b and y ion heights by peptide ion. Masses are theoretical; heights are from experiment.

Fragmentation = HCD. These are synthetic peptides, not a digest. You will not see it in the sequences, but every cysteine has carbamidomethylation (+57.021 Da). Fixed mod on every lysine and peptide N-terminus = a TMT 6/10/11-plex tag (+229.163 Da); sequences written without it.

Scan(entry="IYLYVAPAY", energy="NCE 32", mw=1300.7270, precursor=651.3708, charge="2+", mz_values=[182.081, 253.118, 343.254, 350.171, 421.208, 506.318, 619.402, 782.465, 881.533, 952.570, 1120.660], intensity_values=[6, 10, 10, 63, 9, 15, 44, 100, 89, 91, 2], ion=["y1", "y2", "b1", "y3", "y4", "b2", "b3", "b4", "b5", "b6", "b8"])

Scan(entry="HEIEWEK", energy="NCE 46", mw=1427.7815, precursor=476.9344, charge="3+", mz_values=[184.118, 248.639, 305.182, 367.229, 376.276, 467.266, 496.272, 505.318, 609.356, 691.398, 738.398, 820.440], intensity_values=[13, 12, 2, 100, 52, 1, 98, 43, 15, 9, 7, 2], ion=["b1^2", "b2^2", "b3^2", "b1", "y1", "y5^2", "b2", "y2", "b3", "y3", "b4", "y4"])

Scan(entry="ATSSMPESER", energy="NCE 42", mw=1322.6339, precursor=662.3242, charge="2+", mz_values=[175.119, 301.207, 304.162, 391.194, 402.255, 489.287, 576.319, 617.289, 707.360, 748.329, 835.361, 922.393, 933.455, 1023.441], intensity_values=[100, 30, 9, 45, 10, 15, 97, 23, 69, 12, 15, 10, 13, 22], ion=["y1", "b1", "y2", "y3", "b2", "b3", "b4", "y5", "b5", "y6", "y7", "y8", "b7", "y9"])

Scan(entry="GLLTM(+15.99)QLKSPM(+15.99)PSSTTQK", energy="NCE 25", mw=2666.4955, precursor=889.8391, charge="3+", mz_values=[376.276, 611.321, 680.425, 723.941, 845.985, 889.501, 977.547, 1221.635], intensity_values=[2, 1, 2, 3, 2, 100, 2, 1], ion=["y1", "y9^2", "b8^2", "b9^2", "b11^2", "b6", "y7", "y9"])